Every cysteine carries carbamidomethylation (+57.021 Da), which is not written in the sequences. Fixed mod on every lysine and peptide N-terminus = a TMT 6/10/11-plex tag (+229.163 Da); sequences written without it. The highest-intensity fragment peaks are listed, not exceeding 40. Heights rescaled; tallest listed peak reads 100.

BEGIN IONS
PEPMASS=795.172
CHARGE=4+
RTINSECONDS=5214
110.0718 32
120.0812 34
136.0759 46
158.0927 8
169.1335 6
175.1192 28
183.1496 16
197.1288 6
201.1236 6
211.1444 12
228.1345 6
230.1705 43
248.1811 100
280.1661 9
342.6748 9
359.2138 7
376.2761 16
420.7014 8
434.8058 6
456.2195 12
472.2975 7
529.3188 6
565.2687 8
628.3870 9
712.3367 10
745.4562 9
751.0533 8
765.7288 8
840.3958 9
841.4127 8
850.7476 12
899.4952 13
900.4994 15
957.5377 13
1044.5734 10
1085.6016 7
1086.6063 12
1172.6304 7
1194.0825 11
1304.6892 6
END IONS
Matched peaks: y1+ at 175.12 | y7+ at 745.46 | y9+ at 957.54 | y10+ at 1044.57 | y11+ at 1172.63 | b3+ at 565.27 | b4+ at 712.34 | b5+ at 840.40 | y1-NH3+ at 158.09 | imm(F) at 120.08 | tag ion at 230.17
Top hit: M(+15.99)MGFQAAGSAPLVTGEIVQSPDTIATAIR
Certainty: 0.70
Could also be: MM(+15.99)GFQAAGSAPLVTGEIVQSPDTIATAIR, probability 0.15
Organism: Synechococcus elongatus

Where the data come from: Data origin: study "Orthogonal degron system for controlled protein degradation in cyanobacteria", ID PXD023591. The specimen is from Synechococcus elongatus PCC 7942 = FACHB-805. Sample conditions: strain: PCC 7942; method: TMT labelling, nanoLC-MS/MS Q Exactive HF-X, HCD DDA; mixed conditions: uninduced, 2 h induced, 4 h induced degron system (3 replicates each). Proteins were subjected to digestion with trypsin.